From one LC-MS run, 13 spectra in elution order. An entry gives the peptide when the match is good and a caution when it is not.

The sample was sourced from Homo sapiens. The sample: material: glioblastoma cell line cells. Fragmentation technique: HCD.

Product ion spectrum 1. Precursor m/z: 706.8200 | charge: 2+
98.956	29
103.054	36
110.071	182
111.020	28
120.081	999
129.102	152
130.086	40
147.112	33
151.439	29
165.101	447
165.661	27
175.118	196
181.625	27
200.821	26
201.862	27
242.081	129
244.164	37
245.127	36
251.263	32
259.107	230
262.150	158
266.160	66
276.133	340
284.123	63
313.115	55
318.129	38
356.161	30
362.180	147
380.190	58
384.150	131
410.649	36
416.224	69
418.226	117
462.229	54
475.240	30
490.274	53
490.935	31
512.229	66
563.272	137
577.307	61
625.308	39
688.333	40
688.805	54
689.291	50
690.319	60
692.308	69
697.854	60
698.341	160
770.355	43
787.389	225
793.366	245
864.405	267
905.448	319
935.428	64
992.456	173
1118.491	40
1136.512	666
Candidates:
- FQGSGAATETAESR selected as M+1 - good, 90%
Assigned peaks: imm(F) at 120.081 | y1 at 175.118 | y2-NH3 at 245.127 | b2-NH3 at 259.107 | y2 at 262.150 | b2 at 276.133 | y4 at 462.229 | y5 at 563.272 | y6 at 692.308 | y7 at 793.366 | y8 at 864.405 | y9 at 935.428 | y10 at 992.456 | y12-H2O at 1118.491 | y12 at 1136.512

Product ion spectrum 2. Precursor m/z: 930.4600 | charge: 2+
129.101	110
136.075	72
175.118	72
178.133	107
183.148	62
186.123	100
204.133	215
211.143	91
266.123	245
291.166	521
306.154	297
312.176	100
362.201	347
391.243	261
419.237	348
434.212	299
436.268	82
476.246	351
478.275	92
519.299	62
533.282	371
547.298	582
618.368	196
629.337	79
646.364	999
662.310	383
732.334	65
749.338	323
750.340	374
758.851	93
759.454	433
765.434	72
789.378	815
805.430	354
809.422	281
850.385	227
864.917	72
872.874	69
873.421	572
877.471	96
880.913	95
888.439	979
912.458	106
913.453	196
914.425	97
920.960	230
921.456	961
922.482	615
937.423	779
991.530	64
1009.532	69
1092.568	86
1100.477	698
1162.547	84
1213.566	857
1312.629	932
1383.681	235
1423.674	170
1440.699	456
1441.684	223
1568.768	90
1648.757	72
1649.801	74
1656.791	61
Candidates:
- IPAHQVLYSTSGENASGK selected as M+1 - good, 90%
Assigned peaks: y1-H2O at 129.101 | imm(Y) at 136.075 | a2 at 183.148 | y2-H2O at 186.123 | y2 at 204.133 | b2 at 211.143 | int(HQ) at 266.123 | y3 at 291.166 | int(PAH) at 306.154 | y4 at 362.201 | a4 at 391.243 | b4 at 419.237 | int(PAHQ) at 434.212 | y5 at 476.246 | int(HQVL) at 478.275 | a5 at 519.299 | int(PAHQV) at 533.282 | b5 at 547.298 | a6 at 618.368 | b6-NH3 at 629.337 | b6 at 646.364 | y7 at 662.310 | y8 at 749.338 | y8 13C at 750.340 | b7 at 759.454 | y15++ at 789.378 | y9 at 850.385 | y17-NH3++ at 864.917 | y17++ at 873.421 | precursor-H2O++ at 920.960 | precursor-NH3++ at 921.456 | y10 at 937.423 | b9-H2O at 991.530 | b9 at 1009.532 | b10-H2O at 1092.568 | y11 at 1100.477 | y12 at 1213.566 | y13 at 1312.629 | b13 at 1383.681 | y14-NH3 at 1423.674 | y14 at 1440.699 | b15 at 1568.768

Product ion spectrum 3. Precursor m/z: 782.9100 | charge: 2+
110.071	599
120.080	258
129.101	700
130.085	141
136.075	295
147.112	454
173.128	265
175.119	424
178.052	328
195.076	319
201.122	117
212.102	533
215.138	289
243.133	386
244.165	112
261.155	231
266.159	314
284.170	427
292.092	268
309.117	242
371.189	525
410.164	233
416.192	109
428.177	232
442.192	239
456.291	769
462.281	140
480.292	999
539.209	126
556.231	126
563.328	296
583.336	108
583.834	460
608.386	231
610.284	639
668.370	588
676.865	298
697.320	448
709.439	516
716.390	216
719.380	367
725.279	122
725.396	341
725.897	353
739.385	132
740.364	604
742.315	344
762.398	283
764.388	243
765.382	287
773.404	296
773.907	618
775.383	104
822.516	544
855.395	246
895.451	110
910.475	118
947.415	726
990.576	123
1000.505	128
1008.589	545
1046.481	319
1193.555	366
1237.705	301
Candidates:
- NPDTQWITKPVHK selected as M+1 - good, 90%
Assigned peaks: imm(H) at 110.071 | y1-H2O at 129.101 | y1-NH3 at 130.085 | y1 at 147.112 | b2-NH3 at 195.076 | b2 at 212.102 | int(IT) at 215.138 | y2-H2O at 266.159 | y2 at 284.170 | b3-H2O at 309.117 | b4-H2O at 410.164 | int(TQW) at 416.192 | b4 at 428.177 | int(PDTQ) at 442.192 | y4-H2O at 462.281 | y4 at 480.292 | b5-NH3 at 539.209 | b5 at 556.231 | y5 at 608.386 | y11++ at 676.865 | y6 at 709.439 | y12-H2O++ at 716.390 | b6-NH3 at 725.279 | y12++ at 725.396 | y12++ 13C at 725.897 | b6 at 742.315 | precursor-H2O++ at 773.404 | precursor-NH3++ at 773.907 | y7 at 822.516 | b7 at 855.395 | y8-H2O at 990.576 | y8 at 1008.589 | y10 at 1237.705

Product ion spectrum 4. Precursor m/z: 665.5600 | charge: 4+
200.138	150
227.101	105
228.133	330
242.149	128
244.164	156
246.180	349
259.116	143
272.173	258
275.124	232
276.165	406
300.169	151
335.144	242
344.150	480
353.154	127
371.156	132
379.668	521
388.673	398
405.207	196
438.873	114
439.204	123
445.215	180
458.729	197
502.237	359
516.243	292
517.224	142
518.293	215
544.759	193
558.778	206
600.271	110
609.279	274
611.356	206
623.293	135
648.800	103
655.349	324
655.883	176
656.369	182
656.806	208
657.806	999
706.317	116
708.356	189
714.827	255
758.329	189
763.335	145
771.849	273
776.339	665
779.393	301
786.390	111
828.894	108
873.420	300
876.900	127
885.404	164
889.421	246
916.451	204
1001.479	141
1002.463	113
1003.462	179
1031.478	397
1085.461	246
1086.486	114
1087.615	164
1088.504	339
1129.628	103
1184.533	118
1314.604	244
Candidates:
- HHNQSTAINLN[Deamidated]NPESQSMHLETR - fair, 70%
- HHNQSTAINLNNPESQSMHLETR selected as M+1 - speculative, 20%
- HHNQSTAINLNN[Deamidated]PESQSMHLETR - speculative, 10%
Assigned peaks for the leading candidate: int(IN-CO) at 200.138 | int(PE) at 227.101 | int(IN) at 228.133 | b4++ at 259.116 | b2 at 275.124 | y2 at 276.165 | b6-H2O++ at 344.150 | b6++ at 353.154 | b3-H2O at 371.156 | b7-H2O++ at 379.668 | b7++ at 388.673 | y3 at 405.207 | y11+++ at 438.873 | y11+++ 13C at 439.204 | b8++ at 445.215 | b9++ at 502.237 | b4 at 517.224 | y4 at 518.293 | y9++ at 544.759 | b10++ at 558.778 | y10-H2O++ at 600.271 | y10++ at 609.279 | y11-H2O++ at 648.800 | y5 at 655.349 | y11++ at 657.806 | y12-NH3++ at 706.317 | y12++ at 714.827 | b7-H2O at 758.329 | y13-H2O++ at 763.335 | b7 at 776.339 | y6 at 786.390 | y7 at 873.420 | y15-H2O++ at 876.900 | b8 at 889.421 | y8 at 1001.479 | b9 at 1003.462 | y9 at 1088.504 | y21-NH3++ at 1184.533 | y11 at 1314.604

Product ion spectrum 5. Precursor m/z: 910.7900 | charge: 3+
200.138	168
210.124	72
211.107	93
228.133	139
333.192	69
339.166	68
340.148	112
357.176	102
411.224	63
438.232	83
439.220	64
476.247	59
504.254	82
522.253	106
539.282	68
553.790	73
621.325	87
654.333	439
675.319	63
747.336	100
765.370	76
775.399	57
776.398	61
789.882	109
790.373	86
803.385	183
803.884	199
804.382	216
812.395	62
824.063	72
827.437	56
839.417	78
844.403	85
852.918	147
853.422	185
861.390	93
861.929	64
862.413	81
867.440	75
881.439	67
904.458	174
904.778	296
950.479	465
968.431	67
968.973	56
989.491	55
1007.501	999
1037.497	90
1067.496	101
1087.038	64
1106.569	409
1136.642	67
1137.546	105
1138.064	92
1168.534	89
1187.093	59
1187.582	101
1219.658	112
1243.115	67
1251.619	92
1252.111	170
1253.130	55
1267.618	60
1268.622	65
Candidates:
- QVEVTVHKGDEC[Carbamidomethyl]QLVGPAQPSHWK selected as M+1 - good, 90%
Assigned peaks: a2 at 200.138 | b2-H2O at 210.124 | b2-NH3 at 211.107 | b2 at 228.133 | y2 at 333.192 | b3-H2O at 339.166 | b3-NH3 at 340.148 | b3 at 357.176 | b4-H2O at 438.232 | b4-NH3 at 439.220 | y9++ at 504.254 | b5-H2O at 539.282 | y10++ at 553.790 | y5 at 654.333 | b13-NH3++ at 747.336 | y6-NH3 at 765.370 | b7-H2O at 775.399 | b7-NH3 at 776.398 | b14-H2O++ at 803.385 | b14-NH3++ at 803.884 | b14-NH3++ 13C at 804.382 | b14++ at 812.395 | b15-H2O++ at 852.918 | y7 at 853.422 | b15++ at 861.929 | b16-H2O++ at 881.439 | precursor-H2O+++ at 904.458 | precursor-NH3+++ at 904.778 | y8 at 950.479 | y17++ at 968.973 | y9-H2O at 989.491 | y9 at 1007.501 | y18++ at 1037.497 | b20++ at 1087.038 | y10 at 1106.569 | y20++ at 1137.546 | y21++ at 1187.093 | y11 at 1219.658 | y22-NH3++ at 1243.115 | y22++ at 1251.619 | y22++ 13C at 1252.111

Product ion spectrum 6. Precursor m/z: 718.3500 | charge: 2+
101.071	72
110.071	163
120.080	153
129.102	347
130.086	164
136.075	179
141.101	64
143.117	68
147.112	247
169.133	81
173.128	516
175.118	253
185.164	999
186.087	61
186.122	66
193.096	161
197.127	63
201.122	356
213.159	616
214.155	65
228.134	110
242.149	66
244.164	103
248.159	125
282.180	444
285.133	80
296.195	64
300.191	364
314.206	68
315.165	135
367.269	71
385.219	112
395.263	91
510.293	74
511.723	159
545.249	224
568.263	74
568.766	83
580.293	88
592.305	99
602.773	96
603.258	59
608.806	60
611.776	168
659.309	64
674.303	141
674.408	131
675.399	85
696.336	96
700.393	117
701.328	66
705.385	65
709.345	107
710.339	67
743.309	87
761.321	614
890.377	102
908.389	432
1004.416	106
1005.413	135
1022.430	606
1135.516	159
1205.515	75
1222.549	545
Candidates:
- VLSLNFSEC[Carbamidomethyl]HTK selected as M+1 - good, 90%
Assigned peaks: imm(H) at 110.071 | imm(F) at 120.080 | y1-H2O at 129.102 | y1-NH3 at 130.086 | y1 at 147.112 | int(LS-CO) at 173.128 | a2 at 185.164 | int(LS) at 201.122 | b2 at 213.159 | int(LN) at 228.134 | y2 at 248.159 | b3-H2O at 282.180 | int(LSL-H2O) at 296.195 | b3 at 300.191 | int(LSL) at 314.206 | int(SLN) at 315.165 | y3 at 385.219 | b4-H2O at 395.263 | b5-NH3 at 510.293 | y8++ at 511.723 | y4 at 545.249 | y9++ at 568.263 | y9++ 13C at 568.766 | y10-H2O++ at 602.773 | y10-NH3++ at 603.258 | y10++ at 611.776 | y11-H2O++ at 659.309 | precursor-NH3++ at 709.345 | y6-H2O at 743.309 | y6 at 761.321 | y7-H2O at 890.377 | y7 at 908.389 | y8-H2O at 1004.416 | y8-NH3 at 1005.413 | y8 at 1022.430 | y9 at 1135.516 | y10-NH3 at 1205.515 | y10 at 1222.549

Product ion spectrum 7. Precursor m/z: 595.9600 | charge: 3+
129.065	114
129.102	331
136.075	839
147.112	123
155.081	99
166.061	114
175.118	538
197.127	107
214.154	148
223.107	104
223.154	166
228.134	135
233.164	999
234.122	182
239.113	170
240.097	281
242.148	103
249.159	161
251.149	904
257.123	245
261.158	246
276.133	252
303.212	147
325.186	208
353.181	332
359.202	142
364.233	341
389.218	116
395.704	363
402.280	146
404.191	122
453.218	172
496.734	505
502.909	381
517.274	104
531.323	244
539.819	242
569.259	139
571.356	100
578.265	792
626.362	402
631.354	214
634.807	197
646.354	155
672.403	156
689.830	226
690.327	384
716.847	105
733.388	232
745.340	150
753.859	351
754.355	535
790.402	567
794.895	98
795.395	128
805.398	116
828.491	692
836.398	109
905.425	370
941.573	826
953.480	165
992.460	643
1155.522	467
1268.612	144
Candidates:
- LFQQIYSDGSDEVKR selected as M+1 - good, 85%
- something else - speculative, 15%
Assigned peaks: imm(Y) at 136.075 | y1 at 175.118 | int(QI-CO) at 214.154 | a2 at 233.164 | int(QI) at 242.148 | int(QQ) at 257.123 | b2 at 261.158 | int(FQ) at 276.133 | y2 at 303.212 | b3 at 389.218 | y7++ at 395.704 | y3 at 402.280 | int(FQQ) at 404.191 | y8++ at 453.218 | y9++ at 496.734 | b4 at 517.274 | y4 at 531.323 | y10-H2O++ at 569.259 | y10++ at 578.265 | y11++ at 634.807 | y5 at 646.354 | y12-H2O++ at 689.830 | y12-NH3++ at 690.327 | y6 at 733.388 | y13-H2O++ at 753.859 | y13-NH3++ at 754.355 | y7 at 790.402 | y14++ at 836.398 | y8 at 905.425 | y9 at 992.460 | y10 at 1155.522 | y11 at 1268.612

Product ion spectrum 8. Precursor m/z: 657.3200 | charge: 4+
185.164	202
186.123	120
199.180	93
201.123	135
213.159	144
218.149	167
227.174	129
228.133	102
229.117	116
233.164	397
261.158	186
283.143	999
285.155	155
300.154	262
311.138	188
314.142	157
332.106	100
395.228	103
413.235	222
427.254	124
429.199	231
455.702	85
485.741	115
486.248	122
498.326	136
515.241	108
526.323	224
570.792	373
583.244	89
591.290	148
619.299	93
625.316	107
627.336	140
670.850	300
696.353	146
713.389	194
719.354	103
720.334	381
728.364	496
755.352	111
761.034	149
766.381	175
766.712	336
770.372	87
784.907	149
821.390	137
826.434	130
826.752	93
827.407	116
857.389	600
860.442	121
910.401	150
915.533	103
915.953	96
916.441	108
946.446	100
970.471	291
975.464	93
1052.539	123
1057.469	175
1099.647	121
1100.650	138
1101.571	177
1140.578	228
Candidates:
- FYQNNKDFIDSLGLLHEQNMAK selected as M+1 - good, 90%
Assigned peaks: int(LL-CO) at 199.180 | y2-NH3 at 201.123 | y2 at 218.149 | int(LL) at 227.174 | int(ID) at 229.117 | int(FI-CO) at 233.164 | int(FI) at 261.158 | a2 at 283.143 | b2 at 311.138 | y7++ at 429.199 | b7++ at 455.702 | y8++ at 485.741 | y10++ at 570.792 | y5 at 591.290 | y11++ at 627.336 | y12++ at 670.850 | y13-H2O++ at 719.354 | y6 at 720.334 | y13++ at 728.364 | y14++ at 784.907 | y7 at 857.389 | b7 at 910.401 | y16++ at 915.953 | y8 at 970.471 | b8 at 1057.469 | y10 at 1140.578

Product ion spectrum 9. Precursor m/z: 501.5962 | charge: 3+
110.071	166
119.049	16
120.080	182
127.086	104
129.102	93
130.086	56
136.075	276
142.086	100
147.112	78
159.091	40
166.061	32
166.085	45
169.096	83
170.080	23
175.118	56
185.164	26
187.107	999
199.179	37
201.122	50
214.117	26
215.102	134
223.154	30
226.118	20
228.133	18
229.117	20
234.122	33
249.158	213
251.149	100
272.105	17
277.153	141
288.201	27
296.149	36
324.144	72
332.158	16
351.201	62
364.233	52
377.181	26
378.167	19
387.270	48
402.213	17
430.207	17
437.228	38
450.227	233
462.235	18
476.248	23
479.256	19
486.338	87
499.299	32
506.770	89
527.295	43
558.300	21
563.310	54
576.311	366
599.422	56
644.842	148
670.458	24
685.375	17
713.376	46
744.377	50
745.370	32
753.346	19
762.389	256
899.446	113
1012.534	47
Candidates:
- DVYLIHWPQGFK - firm, 99%
Assigned peaks: imm(H) at 110.071 | imm(F) at 120.080 | y1-H2O at 129.102 | y1-NH3 at 130.086 | imm(Y) at 136.075 | y1 at 147.112 | imm(W) at 159.091 | a2 at 187.107 | b2 at 215.102 | int(IH-CO) at 223.154 | int(PQ) at 226.118 | int(IH) at 251.149 | y2-NH3 at 277.153 | int(HW-CO) at 296.149 | int(HW) at 324.144 | y3 at 351.201 | int(LIH) at 364.233 | b3 at 378.167 | int(PQGF) at 430.207 | int(IHW) at 437.228 | y7++ at 450.227 | y4-NH3 at 462.235 | y4 at 479.256 | y8++ at 506.770 | int(YLIH) at 527.295 | y9++ at 563.310 | y5 at 576.311 | y10++ at 644.842 | y6-NH3 at 745.370 | y6 at 762.389 | y7 at 899.446 | y8 at 1012.534
Looks chimeric with: VNYVVQEAIVVIR [z=3] - y1 at 175.118 | b2 at 214.117 | y2 at 288.201 | b3 at 377.181 | y3 at 387.270 | b4 at 476.248 | y4 at 486.338 | y5 at 599.422 | y6 at 670.458

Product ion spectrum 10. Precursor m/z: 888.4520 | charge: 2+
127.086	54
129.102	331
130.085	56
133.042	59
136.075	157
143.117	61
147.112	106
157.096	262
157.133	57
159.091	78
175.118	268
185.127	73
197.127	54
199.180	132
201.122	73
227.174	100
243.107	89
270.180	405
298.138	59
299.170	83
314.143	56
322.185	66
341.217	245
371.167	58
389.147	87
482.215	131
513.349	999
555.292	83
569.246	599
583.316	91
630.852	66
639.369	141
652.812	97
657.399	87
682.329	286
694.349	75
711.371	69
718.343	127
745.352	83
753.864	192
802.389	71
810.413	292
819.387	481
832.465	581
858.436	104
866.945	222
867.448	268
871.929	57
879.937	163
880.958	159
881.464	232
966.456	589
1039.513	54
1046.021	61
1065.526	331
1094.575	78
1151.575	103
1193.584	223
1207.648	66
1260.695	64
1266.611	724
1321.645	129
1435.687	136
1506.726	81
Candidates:
- [Carbamyl]-LLANQQVFHISC[Carbamidomethyl]FR - firm, 99%
Assigned peaks: a1 at 129.102 | imm(C(cam)) at 133.042 | b1 at 157.096 | int(LA-CO) at 157.133 | y1 at 175.118 | int(LA) at 185.127 | int(IS) at 201.122 | int(NQ) at 243.107 | b2 at 270.180 | int(LAN) at 299.170 | int(ANQ) at 314.143 | y2 at 322.185 | b3 at 341.217 | int(NQQ) at 371.167 | y3 at 482.215 | y4 at 569.246 | b5 at 583.316 | y10-NH3++ at 652.812 | y5 at 682.329 | b6-NH3 at 694.349 | b6 at 711.371 | y11++ at 718.343 | y12-NH3++ at 745.352 | y12++ at 753.864 | y13++ at 810.413 | y6 at 819.387 | precursor-NH3++ at 879.937 | y7 at 966.456 | y8 at 1065.526 | b9 at 1094.575 | y9 at 1193.584 | b10 at 1207.648 | y10 at 1321.645 | y11 at 1435.687 | y12 at 1506.726

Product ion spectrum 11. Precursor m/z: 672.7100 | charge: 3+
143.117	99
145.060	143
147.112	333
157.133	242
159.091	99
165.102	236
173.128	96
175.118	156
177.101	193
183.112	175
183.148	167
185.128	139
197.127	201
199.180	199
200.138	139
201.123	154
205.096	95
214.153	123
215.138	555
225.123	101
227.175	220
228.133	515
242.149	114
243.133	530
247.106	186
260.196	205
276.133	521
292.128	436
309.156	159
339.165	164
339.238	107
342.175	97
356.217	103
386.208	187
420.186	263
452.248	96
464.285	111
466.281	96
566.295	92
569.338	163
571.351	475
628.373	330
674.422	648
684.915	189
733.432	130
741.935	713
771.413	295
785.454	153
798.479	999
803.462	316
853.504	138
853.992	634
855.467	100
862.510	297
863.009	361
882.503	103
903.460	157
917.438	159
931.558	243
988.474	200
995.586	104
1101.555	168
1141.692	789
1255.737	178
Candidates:
- SGFQINLNPLKEPLGFIK selected as M+1 - good, 85%
- SGFQ[Deamidated]INLNPLKEPLGFIK - speculative, 5%
Either deamidation, or the instrument picked a heavier isotope.
Assigned peaks for the leading candidate: b2 at 145.060 | y1 at 147.112 | int(GF-CO) at 177.101 | int(IN-CO) at 200.138 | int(GF) at 205.096 | int(QI-CO) at 214.153 | int(IN) at 228.133 | int(QI) at 242.149 | y2 at 260.196 | int(FQ) at 276.133 | b3 at 292.128 | int(PLK) at 339.238 | int(NLN) at 342.175 | b4 at 420.186 | y4 at 464.285 | y8++ at 466.281 | y10++ at 571.351 | y11++ at 628.373 | y6 at 674.422 | y12++ at 684.915 | y13++ at 741.935 | y7-H2O at 785.454 | y14++ at 798.479 | y7 at 803.462 | y15-H2O++ at 853.504 | y15-NH3++ at 853.992 | y15++ at 862.510 | y15++ 13C at 863.009 | y8 at 931.558 | y10 at 1141.692 | y11 at 1255.737

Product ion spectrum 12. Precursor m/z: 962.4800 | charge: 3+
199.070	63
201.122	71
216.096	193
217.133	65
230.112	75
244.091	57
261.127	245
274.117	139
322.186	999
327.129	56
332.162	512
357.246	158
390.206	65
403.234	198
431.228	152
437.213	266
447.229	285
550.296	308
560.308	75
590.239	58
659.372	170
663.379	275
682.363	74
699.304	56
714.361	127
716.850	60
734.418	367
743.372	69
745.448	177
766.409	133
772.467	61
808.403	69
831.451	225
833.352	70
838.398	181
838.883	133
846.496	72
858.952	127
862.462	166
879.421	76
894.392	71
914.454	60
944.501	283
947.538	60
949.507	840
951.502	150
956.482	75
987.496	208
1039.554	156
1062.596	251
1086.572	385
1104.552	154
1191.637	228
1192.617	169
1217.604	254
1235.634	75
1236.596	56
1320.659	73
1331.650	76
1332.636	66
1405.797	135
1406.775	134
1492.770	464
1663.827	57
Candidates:
- EPVIQHGPFVMNTNEEISQAILDFR selected as M+1 - good, 90%
Assigned peaks: int(IS) at 201.122 | int(NT) at 216.096 | int(NE) at 244.091 | y2 at 322.186 | y3 at 437.213 | y4 at 550.296 | y5 at 663.379 | b13-H2O++ at 716.850 | y6 at 734.418 | b7-H2O at 743.372 | b15-H2O++ at 838.398 | b15-NH3++ at 838.883 | y8 at 949.507 | b9-H2O at 987.496 | y9 at 1062.596 | b10-H2O at 1086.572 | y10 at 1191.637 | b11-H2O at 1217.604 | b11 at 1235.634 | y11 at 1320.659 | b12-H2O at 1331.650 | b12-NH3 at 1332.636

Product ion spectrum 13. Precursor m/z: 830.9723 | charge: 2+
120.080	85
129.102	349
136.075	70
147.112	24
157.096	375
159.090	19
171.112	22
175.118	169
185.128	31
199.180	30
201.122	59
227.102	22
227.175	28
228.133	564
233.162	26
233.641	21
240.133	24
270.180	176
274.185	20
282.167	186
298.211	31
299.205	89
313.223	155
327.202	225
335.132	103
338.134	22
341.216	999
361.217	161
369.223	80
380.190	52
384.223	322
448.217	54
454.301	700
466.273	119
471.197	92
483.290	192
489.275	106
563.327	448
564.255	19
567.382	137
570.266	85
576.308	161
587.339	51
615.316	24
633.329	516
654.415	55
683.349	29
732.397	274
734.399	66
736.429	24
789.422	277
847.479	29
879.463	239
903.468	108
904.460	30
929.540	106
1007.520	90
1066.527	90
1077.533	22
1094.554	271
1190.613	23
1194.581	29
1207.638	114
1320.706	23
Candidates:
- [Carbamyl]-LALLLSQFVGSQSVR - firm, 99%
Assigned peaks: imm(F) at 120.080 | a1 at 129.102 | b1 at 157.096 | y1 at 175.118 | int(AL) at 185.128 | int(LL-CO) at 199.180 | int(LS) at 201.122 | int(LL) at 227.175 | b2 at 228.133 | y2 at 274.185 | int(ALL) at 298.211 | a3 at 313.223 | b3 at 341.216 | y3 at 361.217 | b4 at 454.301 | y4 at 489.275 | b5 at 567.382 | y5 at 576.308 | y6-H2O at 615.316 | y6 at 633.329 | b6 at 654.415 | y7 at 732.397 | y8 at 879.463 | b8 at 929.540 | y9 at 1007.520 | y10-NH3 at 1077.533 | y10 at 1094.554 | y11-NH3 at 1190.613 | y11 at 1207.638